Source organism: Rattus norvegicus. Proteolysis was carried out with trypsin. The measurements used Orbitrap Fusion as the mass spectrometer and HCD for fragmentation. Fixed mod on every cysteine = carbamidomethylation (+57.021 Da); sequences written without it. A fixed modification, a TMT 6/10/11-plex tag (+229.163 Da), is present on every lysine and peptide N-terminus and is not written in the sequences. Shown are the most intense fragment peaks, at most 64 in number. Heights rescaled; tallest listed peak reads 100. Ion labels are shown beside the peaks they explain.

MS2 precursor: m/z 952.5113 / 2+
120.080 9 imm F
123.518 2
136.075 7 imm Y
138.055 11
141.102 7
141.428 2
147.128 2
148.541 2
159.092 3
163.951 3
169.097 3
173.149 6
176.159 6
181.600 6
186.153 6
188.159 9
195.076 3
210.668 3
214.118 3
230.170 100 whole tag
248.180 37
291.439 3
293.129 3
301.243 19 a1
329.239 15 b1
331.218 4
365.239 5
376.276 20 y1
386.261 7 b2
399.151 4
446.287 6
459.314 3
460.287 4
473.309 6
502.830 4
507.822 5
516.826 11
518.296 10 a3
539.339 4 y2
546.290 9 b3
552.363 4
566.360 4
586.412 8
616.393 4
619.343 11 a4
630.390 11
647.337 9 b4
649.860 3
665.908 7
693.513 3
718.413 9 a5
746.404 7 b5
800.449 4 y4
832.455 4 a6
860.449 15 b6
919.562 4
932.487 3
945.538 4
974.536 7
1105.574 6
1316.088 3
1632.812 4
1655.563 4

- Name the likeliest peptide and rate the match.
  * VGCTVNLMNFYK - 99%

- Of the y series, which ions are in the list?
  y1, y2 and y4.

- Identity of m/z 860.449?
  Peak m/z 860.449 -> b6: the first 6 residues (VGCTVN), charge 1+.